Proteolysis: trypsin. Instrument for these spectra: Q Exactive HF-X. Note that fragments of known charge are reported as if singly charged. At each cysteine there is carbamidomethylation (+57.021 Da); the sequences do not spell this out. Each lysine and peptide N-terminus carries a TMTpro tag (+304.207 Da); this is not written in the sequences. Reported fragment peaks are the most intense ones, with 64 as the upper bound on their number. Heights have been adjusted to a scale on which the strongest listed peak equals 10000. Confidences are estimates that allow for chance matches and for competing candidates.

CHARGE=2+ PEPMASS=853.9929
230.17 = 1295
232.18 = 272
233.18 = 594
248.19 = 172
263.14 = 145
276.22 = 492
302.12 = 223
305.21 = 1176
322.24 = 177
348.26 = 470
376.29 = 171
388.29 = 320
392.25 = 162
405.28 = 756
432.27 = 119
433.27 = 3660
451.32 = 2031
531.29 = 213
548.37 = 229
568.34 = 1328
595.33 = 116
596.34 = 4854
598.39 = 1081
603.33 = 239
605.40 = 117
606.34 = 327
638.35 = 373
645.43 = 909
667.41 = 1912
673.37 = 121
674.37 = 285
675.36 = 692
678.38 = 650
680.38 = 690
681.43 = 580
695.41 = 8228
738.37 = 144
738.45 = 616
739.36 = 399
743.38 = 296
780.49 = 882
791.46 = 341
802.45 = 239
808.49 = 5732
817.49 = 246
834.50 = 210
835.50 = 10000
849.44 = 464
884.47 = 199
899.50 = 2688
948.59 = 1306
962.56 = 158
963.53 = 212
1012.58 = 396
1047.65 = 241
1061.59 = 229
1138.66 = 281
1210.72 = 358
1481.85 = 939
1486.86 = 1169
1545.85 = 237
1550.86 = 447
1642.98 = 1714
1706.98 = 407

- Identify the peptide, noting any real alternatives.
  QYVIPGM(ox)FK
Posterior probability: 0.99

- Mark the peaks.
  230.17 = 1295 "unknown"
232.18 = 272 "unknown"
233.18 = 594 "unknown"
248.19 = 172 "unknown"
263.14 = 145 "int YV"
276.22 = 492 "unknown"
302.12 = 223 "int PGM(ox)"
305.21 = 1176 "whole tag"
322.24 = 177 "unknown"
348.26 = 470 "unknown"
376.29 = 171 "unknown"
388.29 = 320 "unknown"
392.25 = 162 "unknown"
405.28 = 756 "a1"
432.27 = 119 "unknown"
433.27 = 3660 "b1"
451.32 = 2031 "y1"
531.29 = 213 "unknown"
548.37 = 229 "unknown"
568.34 = 1328 "a2"
595.33 = 116 "unknown"
596.34 = 4854 "b2"
598.39 = 1081 "y2"
603.33 = 239 "unknown"
605.40 = 117 "unknown"
606.34 = 327 "unknown"
638.35 = 373 "unknown"
645.43 = 909 "unknown"
667.41 = 1912 "a3"
673.37 = 121 "unknown"
674.37 = 285 "unknown"
675.36 = 692 "unknown"
678.38 = 650 "b3-NH3"
680.38 = 690 "unknown"
681.43 = 580 "y3-CH4SO"
695.41 = 8228 "b3"
738.37 = 144 "unknown"
738.45 = 616 "y4-CH4SO"
739.36 = 399 "unknown"
743.38 = 296 "unknown"
780.49 = 882 "a4"
791.46 = 341 "b4-NH3"
802.45 = 239 "y4"
808.49 = 5732 "b4"
817.49 = 246 "unknown"
834.50 = 210 "unknown"
835.50 = 10000 "y5-CH4SO"
849.44 = 464 "unknown"
884.47 = 199 "unknown"
899.50 = 2688 "y5"
948.59 = 1306 "y6-CH4SO"
962.56 = 158 "b6"
963.53 = 212 "unknown"
1012.58 = 396 "y6"
1047.65 = 241 "y7-CH4SO"
1061.59 = 229 "unknown"
1138.66 = 281 "unknown"
1210.72 = 358 "y8-CH4SO"
1481.85 = 939 "unknown"
1486.86 = 1169 "unknown"
1545.85 = 237 "unknown"
1550.86 = 447 "unknown"
1642.98 = 1714 "unknown"
1706.98 = 407 "precursor"

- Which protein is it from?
  Cytoplasmic aconitate hydratase (ACO1, P21399), residues 602 to 610.

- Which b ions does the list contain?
  b1, b2, b3, b4 and b6.

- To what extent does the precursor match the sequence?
  -0.6 ppm, based on a calculated m/z of 853.9934.

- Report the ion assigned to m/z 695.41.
  m/z 695.41 represents b3, namely the first 3 residues (QYV), charge 1+.